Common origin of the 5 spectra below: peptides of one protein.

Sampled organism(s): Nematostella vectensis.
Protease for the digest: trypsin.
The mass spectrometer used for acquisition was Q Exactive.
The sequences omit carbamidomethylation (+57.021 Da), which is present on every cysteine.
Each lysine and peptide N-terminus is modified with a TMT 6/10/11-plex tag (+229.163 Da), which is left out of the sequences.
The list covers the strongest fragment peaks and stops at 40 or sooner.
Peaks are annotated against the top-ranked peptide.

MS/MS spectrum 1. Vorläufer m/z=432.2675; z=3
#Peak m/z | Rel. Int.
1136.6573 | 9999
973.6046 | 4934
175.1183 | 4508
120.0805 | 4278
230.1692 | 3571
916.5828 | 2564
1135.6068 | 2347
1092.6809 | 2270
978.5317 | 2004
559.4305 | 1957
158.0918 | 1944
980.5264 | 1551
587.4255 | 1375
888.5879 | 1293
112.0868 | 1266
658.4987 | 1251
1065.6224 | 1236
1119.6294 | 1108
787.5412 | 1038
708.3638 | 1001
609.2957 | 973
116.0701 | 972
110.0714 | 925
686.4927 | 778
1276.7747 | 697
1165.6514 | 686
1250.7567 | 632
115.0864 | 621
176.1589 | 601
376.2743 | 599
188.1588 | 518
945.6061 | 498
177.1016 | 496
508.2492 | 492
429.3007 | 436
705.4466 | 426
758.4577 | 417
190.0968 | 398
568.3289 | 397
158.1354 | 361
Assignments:
175.1183,y1+
508.2492,y4+
609.2957,y5+
708.3638,y6+
587.4255,b1+
686.4927,b2+
787.5412,b3+
916.5828,b4+
973.6046,b5+
158.0918,y1-NH3+
559.4305,a1+
658.4987,a2+
888.5879,a4+
945.6061,a5+
112.0868,R-NH3 immonium
120.0805,F immonium
230.1692,tag ion
Peptide matches:
1. KVTEGFR - 0.99

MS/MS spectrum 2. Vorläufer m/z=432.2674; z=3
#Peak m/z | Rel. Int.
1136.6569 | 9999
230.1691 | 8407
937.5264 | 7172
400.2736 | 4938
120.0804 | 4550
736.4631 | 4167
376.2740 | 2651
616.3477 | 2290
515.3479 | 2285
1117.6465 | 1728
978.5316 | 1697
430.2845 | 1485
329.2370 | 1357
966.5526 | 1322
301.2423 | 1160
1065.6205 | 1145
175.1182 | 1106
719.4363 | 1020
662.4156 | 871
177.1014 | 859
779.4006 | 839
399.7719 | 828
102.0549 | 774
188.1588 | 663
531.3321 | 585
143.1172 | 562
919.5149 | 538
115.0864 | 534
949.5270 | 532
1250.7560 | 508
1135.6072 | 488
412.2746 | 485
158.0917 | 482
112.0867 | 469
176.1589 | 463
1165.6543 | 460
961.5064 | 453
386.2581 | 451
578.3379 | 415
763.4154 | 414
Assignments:
376.2740,y1+
736.4631,y4+
966.5526,y6+
329.2370,b1+
430.2845,b2+
616.3477,b4+
763.4154,b5+
919.5149,b6+
515.3479,y2-NH3+
662.4156,y3-NH3+
719.4363,y4-NH3+
949.5270,y6-NH3+
412.2746,b2-H2O+
301.2423,a1+
531.3321,a3+
102.0549,E immonium
112.0867,R-NH3 immonium
120.0804,F immonium
230.1691,tag ion
Peptide matches:
1. VTEGFRK - 0.99

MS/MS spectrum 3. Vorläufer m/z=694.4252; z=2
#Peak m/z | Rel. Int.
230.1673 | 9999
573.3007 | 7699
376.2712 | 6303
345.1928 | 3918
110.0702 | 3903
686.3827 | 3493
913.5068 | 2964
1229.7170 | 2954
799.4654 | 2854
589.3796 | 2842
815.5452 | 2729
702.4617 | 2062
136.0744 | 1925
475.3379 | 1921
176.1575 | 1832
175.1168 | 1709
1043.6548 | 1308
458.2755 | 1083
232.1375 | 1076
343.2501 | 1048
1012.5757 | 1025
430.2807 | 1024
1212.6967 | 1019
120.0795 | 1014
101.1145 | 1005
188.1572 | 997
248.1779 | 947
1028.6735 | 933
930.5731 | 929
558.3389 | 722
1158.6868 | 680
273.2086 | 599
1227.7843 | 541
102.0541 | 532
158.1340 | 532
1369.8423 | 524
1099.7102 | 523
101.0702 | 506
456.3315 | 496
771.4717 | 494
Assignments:
376.2712,y1+
475.3379,y2+
589.3796,y3+
702.4617,y4+
815.5452,y5+
930.5731,y6+
1043.6548,y7+
345.1928,b1+
458.2755,b2+
573.3007,b3+
686.3827,b4+
799.4654,b5+
913.5068,b6+
1012.5757,b7+
430.2807,a2+
771.4717,a5+
230.1673,tag ion
Peptide matches:
1. DLDLLNVK - 0.99

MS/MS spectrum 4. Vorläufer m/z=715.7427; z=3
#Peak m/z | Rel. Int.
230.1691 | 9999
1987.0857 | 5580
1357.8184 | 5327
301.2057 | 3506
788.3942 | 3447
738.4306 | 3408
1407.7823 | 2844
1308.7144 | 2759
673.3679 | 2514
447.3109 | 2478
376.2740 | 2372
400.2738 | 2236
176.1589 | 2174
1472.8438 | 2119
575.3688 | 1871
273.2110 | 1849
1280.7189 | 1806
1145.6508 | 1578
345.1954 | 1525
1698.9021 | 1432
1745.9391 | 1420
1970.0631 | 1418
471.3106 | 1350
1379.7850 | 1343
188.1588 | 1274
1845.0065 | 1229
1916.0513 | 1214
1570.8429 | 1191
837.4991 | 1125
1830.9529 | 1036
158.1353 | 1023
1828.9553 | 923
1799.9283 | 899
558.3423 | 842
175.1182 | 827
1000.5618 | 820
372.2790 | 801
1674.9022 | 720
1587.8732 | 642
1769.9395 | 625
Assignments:
376.2740,y1+
447.3109,y2+
575.3688,y3+
738.4306,y4+
837.4991,y5+
1000.5618,y6+
1357.8184,y7+
1472.8438,y8+
1587.8732,y9+
1674.9022,y10+
1745.9391,y11+
1845.0065,y12+
301.2057,b1+
400.2738,b2+
471.3106,b3+
558.3423,b4+
673.3679,b5+
788.3942,b6+
1145.6508,b7+
1308.7144,b8+
1407.7823,b9+
1570.8429,b10+
1698.9021,b11+
1769.9395,b12+
273.2110,a1+
372.2790,a2+
1280.7189,a8+
1379.7850,a9+
230.1691,tag ion
Peptide matches:
1. AVASDDKYVYQAK - 0.99

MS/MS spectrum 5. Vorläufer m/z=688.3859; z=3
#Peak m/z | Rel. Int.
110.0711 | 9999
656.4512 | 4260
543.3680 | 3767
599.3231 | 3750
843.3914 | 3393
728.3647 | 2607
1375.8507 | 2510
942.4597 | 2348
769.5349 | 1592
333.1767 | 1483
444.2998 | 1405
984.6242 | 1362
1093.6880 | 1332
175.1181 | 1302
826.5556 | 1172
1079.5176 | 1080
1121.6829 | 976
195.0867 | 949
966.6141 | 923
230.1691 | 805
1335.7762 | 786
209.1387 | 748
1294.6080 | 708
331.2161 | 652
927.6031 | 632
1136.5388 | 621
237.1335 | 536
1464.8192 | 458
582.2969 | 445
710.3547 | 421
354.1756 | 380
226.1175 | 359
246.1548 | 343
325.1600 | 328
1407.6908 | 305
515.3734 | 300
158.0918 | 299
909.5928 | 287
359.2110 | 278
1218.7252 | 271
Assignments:
175.1181,y1+
246.1548,y2+
599.3231,y5+
728.3647,y6+
843.3914,y7+
942.4597,y8+
1079.5176,y9+
1136.5388,y10+
1294.6080,y12+
1407.6908,y13+
331.2161,b1+
444.2998,b2+
543.3680,b3+
656.4512,b4+
769.5349,b5+
826.5556,b6+
927.6031,b7+
984.6242,b8+
1121.6829,b9+
1335.7762,b11+
1464.8192,b12+
158.0918,y1-NH3+
582.2969,y5-NH3+
710.3547,y6-H2O+
909.5928,b7-H2O+
966.6141,b8-H2O+
515.3734,a3+
1093.6880,a9+
195.0867,int GH
209.1387,int HV-CO
226.1175,int PQ
237.1335,int HV
354.1756,int PQQ
110.0711,H immonium
230.1691,tag ion
Peptide matches:
1. TLVIIGTGHVDEPQQAR - 0.99

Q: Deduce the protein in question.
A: Uncharacterized protein (NEMVEDRAFT_v1g207295, A7S5X4).

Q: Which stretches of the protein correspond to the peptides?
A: KVTEGFR (564-570), VTEGFRK (565-571), DLDLLNVK (642-649), AVASDDKYVYQAK (666-678), TLVIIGTGHVDEPQQAR (895-911).

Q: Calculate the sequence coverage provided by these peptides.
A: Coverage by residue: 46 of 982 (5%).